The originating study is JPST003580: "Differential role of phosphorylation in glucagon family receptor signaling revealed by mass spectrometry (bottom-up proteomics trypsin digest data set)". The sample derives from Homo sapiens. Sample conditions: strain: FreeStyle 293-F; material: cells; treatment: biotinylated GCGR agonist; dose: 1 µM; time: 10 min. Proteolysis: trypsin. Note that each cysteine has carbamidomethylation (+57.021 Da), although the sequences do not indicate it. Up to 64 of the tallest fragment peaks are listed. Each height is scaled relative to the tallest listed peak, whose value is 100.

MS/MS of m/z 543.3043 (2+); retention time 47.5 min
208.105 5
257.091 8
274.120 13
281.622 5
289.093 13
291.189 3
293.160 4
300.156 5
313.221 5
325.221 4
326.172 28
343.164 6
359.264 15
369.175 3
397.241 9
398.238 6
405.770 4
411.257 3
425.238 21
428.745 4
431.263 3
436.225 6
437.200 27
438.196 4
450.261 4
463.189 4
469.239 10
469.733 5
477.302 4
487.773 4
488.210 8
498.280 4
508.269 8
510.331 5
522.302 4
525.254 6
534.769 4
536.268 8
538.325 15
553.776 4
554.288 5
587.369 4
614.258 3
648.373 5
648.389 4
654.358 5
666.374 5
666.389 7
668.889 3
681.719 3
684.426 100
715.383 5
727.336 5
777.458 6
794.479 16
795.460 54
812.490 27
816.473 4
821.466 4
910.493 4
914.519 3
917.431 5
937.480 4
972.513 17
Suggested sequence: LCQPLDVLK
Match probability: 99%
Mods: only the fixed ones | Bonds covered: 5 of 8 | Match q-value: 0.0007 | Taxon: Homo sapiens | Observed mass: 1084.594 Da | Termini: one end was not made by the enzyme
Fragment assignments:
274.120: b2
289.093: int CQ
326.172: int PLD
359.264: y3
398.238: y7-NH3++
425.238: int PLDV
538.325: int PLDVL
587.369: y5
684.426: y6
727.336: b6
794.479: y7-H2O
795.460: y7-NH3
812.490: y7
972.513: y8